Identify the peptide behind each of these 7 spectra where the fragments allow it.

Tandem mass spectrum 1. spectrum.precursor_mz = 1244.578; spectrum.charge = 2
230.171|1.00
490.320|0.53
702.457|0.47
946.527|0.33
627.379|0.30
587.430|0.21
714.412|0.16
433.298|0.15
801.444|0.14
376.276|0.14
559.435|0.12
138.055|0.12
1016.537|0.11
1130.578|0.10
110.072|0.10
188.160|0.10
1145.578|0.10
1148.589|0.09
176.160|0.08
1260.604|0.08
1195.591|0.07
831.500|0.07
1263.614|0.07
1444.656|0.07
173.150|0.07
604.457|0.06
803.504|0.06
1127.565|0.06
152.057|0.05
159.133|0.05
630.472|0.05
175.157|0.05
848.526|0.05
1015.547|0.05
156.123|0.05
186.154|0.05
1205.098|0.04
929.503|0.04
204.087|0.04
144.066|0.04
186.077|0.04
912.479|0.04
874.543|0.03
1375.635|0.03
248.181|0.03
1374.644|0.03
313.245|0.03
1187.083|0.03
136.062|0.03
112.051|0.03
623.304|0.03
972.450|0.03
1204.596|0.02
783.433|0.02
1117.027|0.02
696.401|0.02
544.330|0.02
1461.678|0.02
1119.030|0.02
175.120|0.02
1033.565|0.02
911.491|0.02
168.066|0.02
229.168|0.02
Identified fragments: [(376.276, "y1 +K(+229.16)"), (433.298, "y2 +G"), (490.320, "y3 +G"), (627.379, "y4 +H"), (714.412, "y5 +S"), (801.444, "y6 +S"), (929.503, "y7 +Q"), (1016.537, "y8 +S"), (1145.578, "y9 +E"), (1260.604, "y10 +D"), (1375.635, "y11 +D"), (587.430, "b1 +(+229.16)-K(+229.16)"), (702.457, "b2 +D"), (831.500, "b3 +E"), (946.527, "b4 +D"), (696.401, "y5-H2O"), (783.433, "y6-H2O"), (911.491, "y7-H2O"), (912.479, "y7-NH3"), (1127.565, "y9-H2O"), (1444.656, "y12-H3PO4"), (1015.547, "b5-H3PO4"), (1130.578, "b6-H3PO4"), (1374.644, "b8-H3PO4"), (1461.678, "b9-H3PO4"), (559.435, "a1"), (803.504, "a3"), (1195.591, "parent-H3PO4++"), (110.072, "imm H"), (230.171, "cleaved tag")]
ID: (+229.16)-K(+229.16)DEDS(+79.97)DDESQSSHGGK(+229.16)
Confidence in the match: almost certain, 99%

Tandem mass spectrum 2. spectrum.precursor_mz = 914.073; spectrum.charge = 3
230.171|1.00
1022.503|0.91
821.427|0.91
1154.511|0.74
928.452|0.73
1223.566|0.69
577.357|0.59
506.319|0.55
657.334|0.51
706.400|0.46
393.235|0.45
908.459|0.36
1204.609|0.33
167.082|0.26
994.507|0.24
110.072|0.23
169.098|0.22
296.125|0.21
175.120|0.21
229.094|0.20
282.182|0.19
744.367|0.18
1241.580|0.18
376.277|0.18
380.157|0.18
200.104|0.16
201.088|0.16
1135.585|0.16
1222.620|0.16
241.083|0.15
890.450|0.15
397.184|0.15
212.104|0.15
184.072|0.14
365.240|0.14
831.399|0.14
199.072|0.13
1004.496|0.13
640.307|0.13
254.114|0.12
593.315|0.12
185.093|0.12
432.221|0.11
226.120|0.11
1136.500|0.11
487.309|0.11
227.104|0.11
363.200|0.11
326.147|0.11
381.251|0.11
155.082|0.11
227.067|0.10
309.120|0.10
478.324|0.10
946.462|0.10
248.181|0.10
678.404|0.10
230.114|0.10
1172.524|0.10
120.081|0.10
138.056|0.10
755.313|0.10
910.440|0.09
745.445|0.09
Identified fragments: [(175.120, "y1 +R"), (363.200, "y3 +ST"), (755.313, "y6 +PQS(+79.97)"), (393.235, "b1 +(+229.16)-Y"), (506.319, "b2 +L"), (577.357, "b3 +A"), (706.400, "b4 +E"), (821.427, "b5 +D"), (908.459, "b6 +S"), (1022.503, "b7 +N"), (1135.585, "b8 +I"), (432.221, "y4-H3PO4"), (657.334, "y6-H3PO4"), (744.367, "y7-H3PO4"), (831.399, "y8-H3PO4"), (928.452, "y9-H3PO4"), (1241.580, "y12-H3PO4"), (890.450, "b6-H2O"), (1004.496, "b7-H2O"), (1204.609, "b9-H3PO4"), (365.240, "a1"), (478.324, "a2"), (678.404, "a4"), (994.507, "a7"), (167.082, "internal PS-H2O"), (185.093, "internal PS"), (201.088, "internal AE"), (226.120, "internal PQ"), (227.104, "internal EP"), (380.157, "internal IS(+79.97)V"), (230.171, "cleaved tag")]
ID: (+229.16)-YLAEDSNIS(+79.97)VPSEPSSPQS(+79.97)STR
Confidence in the match: about even, 50%
Other contenders: (+229.16)-YLAEDSNISVPS(+79.97)EPSSPQS(+79.97)STR - less likely, 35%
Positional isomers that this scan does not fully resolve.

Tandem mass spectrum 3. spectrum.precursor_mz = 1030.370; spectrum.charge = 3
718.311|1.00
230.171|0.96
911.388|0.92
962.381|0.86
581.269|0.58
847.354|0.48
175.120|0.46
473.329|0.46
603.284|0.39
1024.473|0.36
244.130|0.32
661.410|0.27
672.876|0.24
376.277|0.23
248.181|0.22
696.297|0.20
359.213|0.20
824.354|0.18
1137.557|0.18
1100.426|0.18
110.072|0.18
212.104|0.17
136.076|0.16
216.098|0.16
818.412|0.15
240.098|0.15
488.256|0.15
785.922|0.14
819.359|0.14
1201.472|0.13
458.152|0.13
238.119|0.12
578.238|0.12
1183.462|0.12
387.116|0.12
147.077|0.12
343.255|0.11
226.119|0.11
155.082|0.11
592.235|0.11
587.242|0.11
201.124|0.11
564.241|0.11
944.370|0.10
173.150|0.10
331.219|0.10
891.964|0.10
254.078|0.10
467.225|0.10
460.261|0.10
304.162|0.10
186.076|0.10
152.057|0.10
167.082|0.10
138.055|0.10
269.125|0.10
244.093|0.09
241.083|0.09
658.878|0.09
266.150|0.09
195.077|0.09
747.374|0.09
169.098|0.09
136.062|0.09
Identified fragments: [(175.120, "y1 +R"), (304.162, "y2 +E"), (467.225, "y3 +Y"), (581.269, "y4 +N"), (696.297, "y5 +D"), (824.354, "y6 +Q"), (911.388, "y7 +S"), (1024.473, "y8 +L"), (1137.557, "y9 +L"), (359.213, "b1 +(+229.16)-E"), (488.256, "b2 +E"), (603.284, "b3 +D"), (718.311, "b4 +D"), (847.354, "b5 +E"), (962.381, "b6 +D"), (564.241, "y4-NH3"), (944.370, "b6-H2O"), (331.219, "a1"), (460.261, "a2"), (819.359, "a5"), (201.124, "internal LS"), (216.098, "internal SQ"), (244.093, "internal QD"), (136.076, "imm Y"), (230.171, "cleaved tag")]
ID: (+229.16)-EEDDEDSS(+79.97)TAS(+79.97)DS(+79.97)DLLSQDNYER
Confidence in the match: less likely, 20%
Other contenders: (+229.16)-EEDDEDS(+79.97)STAS(+79.97)DS(+79.97)DLLSQDNYER - less likely, 15%; (+229.16)-EEDDEDS(+79.97)S(+79.97)TASDS(+79.97)DLLSQDNYER - less likely, 15%; (+229.16)-EEDDEDS(+79.97)S(+79.97)TAS(+79.97)DSDLLSQDNYER - less likely, 10%
Positional isomers that this scan does not fully resolve.

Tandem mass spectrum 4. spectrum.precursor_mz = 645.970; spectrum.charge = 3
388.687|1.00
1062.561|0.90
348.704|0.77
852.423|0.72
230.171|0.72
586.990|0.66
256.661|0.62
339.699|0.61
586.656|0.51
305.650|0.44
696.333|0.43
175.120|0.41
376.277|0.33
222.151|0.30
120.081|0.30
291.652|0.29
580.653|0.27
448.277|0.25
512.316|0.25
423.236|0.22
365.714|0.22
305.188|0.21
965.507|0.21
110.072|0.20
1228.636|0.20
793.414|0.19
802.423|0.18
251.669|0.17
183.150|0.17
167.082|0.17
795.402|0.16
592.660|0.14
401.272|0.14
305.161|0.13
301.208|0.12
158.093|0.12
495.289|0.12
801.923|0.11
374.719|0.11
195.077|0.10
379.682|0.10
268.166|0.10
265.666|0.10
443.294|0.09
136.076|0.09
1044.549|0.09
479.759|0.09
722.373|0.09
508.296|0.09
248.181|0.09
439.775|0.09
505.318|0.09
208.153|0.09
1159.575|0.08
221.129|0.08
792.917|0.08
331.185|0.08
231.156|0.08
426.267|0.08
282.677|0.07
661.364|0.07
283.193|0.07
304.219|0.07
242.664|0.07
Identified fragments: no assignments
ID: unknown

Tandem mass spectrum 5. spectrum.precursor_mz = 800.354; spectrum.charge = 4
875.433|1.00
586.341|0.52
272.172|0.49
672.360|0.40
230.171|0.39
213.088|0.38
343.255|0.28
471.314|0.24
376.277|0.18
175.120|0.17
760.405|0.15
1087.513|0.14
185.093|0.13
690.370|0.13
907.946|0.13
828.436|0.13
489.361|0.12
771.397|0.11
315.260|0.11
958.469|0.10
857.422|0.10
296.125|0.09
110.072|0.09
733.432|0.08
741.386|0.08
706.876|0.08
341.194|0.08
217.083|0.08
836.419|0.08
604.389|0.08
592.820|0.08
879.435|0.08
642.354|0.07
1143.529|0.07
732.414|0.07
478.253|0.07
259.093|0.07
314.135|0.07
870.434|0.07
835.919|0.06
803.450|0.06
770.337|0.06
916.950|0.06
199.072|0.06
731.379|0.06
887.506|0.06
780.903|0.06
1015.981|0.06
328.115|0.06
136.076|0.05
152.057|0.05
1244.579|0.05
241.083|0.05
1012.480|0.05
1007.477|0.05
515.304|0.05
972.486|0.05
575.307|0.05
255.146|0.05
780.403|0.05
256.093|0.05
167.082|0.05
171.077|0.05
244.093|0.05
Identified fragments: [(175.120, "y1 +R"), (272.172, "y2 +P"), (770.337, "y6"), (343.255, "b1 +(+229.16)-L"), (471.314, "b2 +Q"), (586.341, "b3 +D"), (760.405, "b5 +SS"), (875.433, "b6 +D"), (972.486, "b7 +P"), (1087.513, "b8 +D"), (255.146, "y2-NH3"), (341.194, "y3-H3PO4"), (478.253, "y4-H3PO4"), (575.307, "y5-H3PO4"), (672.360, "y6-H3PO4"), (857.422, "b6-H2O"), (315.260, "a1"), (732.414, "a5"), (185.093, "internal DP-CO"), (199.072, "internal DT-H2O"), (213.088, "internal DP"), (217.083, "internal DT"), (241.083, "internal EE-H2O"), (244.093, "internal QD"), (259.093, "internal EE"), (296.125, "internal PDT-H2O"), (314.135, "internal PDT"), (328.115, "internal DPD"), (110.072, "imm H"), (230.171, "cleaved tag")]
ID: (+229.16)-LQDSSDPDTGSEEEVSSRLS(+79.97)PPHS(+79.97)PR
Confidence in the match: about even, 40%
Other contenders: (+229.16)-LQDSSDPDT(+79.97)GSEEEVSSRLSPPHS(+79.97)PR - less likely, 30%; (+229.16)-LQDSSDPDTGS(+79.97)EEEVSSRLSPPHS(+79.97)PR - less likely, 15%; (+229.16)-LQDSSDPDTGSEEEVSS(+79.97)RLSPPHS(+79.97)PR - less likely, 5%
Positional isomers that this scan does not fully resolve.

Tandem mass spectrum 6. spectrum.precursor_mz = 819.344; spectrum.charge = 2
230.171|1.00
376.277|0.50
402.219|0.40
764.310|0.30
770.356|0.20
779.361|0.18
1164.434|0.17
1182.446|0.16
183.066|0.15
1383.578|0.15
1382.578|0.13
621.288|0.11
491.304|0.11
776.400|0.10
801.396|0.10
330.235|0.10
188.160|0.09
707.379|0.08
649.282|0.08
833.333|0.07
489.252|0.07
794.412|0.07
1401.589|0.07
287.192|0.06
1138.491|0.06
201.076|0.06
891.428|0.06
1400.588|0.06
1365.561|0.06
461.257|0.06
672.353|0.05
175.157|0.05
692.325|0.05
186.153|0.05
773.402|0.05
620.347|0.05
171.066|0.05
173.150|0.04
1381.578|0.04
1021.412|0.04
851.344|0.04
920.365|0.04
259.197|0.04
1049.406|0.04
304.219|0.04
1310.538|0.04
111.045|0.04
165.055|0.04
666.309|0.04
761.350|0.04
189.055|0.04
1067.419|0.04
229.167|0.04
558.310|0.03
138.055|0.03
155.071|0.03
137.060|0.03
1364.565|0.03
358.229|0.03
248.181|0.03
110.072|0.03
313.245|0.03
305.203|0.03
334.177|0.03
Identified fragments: [(376.277, "y1 +K(+229.16)"), (491.304, "y2 +D"), (620.347, "y3 +E"), (707.379, "y4 +S"), (287.192, "b1 +(+229.16)-G"), (402.219, "b2 +D"), (489.252, "b3 +S"), (649.282, "b4 +C(+57.02)"), (764.310, "b5 +D"), (776.400, "y5-H3PO4"), (891.428, "y6-H3PO4"), (1138.491, "y8-H3PO4"), (833.333, "b6-H3PO4"), (920.365, "b7-H3PO4"), (1049.406, "b8-H3PO4"), (1164.434, "b9-H3PO4"), (259.197, "a1"), (461.257, "a3"), (621.288, "a4"), (770.356, "parent-H3PO4++"), (230.171, "cleaved tag")]
ID: (+229.16)-GDSC(+57.02)DS(+79.97)SEDK(+229.16)
Confidence in the match: more likely than not, 70%
Other contenders: (+229.16)-GDSC(+57.02)DSS(+79.97)EDK(+229.16) - less likely, 25%
Positional isomers that this scan does not fully resolve.

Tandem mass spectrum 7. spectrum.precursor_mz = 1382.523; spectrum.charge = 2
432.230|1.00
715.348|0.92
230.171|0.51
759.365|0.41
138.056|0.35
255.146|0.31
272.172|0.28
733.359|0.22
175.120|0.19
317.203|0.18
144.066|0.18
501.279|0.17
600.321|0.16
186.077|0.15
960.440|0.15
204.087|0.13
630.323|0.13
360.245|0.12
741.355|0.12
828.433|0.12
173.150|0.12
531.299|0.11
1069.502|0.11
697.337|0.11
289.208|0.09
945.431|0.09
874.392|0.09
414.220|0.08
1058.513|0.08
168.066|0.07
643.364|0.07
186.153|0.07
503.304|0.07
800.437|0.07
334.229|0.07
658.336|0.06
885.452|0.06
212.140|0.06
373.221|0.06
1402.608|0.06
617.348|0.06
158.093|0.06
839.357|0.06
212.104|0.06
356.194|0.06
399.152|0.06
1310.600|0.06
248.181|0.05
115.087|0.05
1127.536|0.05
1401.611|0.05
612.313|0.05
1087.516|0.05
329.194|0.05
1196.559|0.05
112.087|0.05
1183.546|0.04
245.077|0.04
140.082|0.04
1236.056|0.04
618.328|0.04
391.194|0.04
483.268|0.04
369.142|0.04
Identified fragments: [(175.120, "y1 +R"), (272.172, "y2 +P"), (373.221, "y3 +T"), (501.279, "y4 +Q"), (630.323, "y5 +E"), (759.365, "y6 +E"), (874.392, "y7 +D"), (945.431, "y8 +A"), (1058.513, "y9 +L"), (317.203, "b1 +(+229.16)-S"), (432.230, "b2 +D"), (531.299, "b3 +V"), (158.093, "y1-NH3"), (255.146, "y2-NH3"), (356.194, "y3-NH3"), (483.268, "y4-H2O"), (612.313, "y5-H2O"), (741.355, "y6-H2O"), (1127.536, "y10-H3PO4"), (1401.611, "y12-H3PO4"), (414.220, "b2-H2O"), (600.321, "b4-H3PO4"), (715.348, "b5-H3PO4"), (828.433, "b6-H3PO4"), (885.452, "b7-H3PO4"), (289.208, "a1"), (503.304, "a3"), (245.077, "internal DE"), (112.087, "imm R-NH3"), (230.171, "cleaved tag"), (1402.608, "y12-H3PO4 isotope")]
ID: (+229.16)-SDVS(+79.97)DIGS(+79.97)DNC(+57.02)S(+79.97)LADEEQTPR
Confidence in the match: almost certain, 99%

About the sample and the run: The sample material stems from Mus musculus.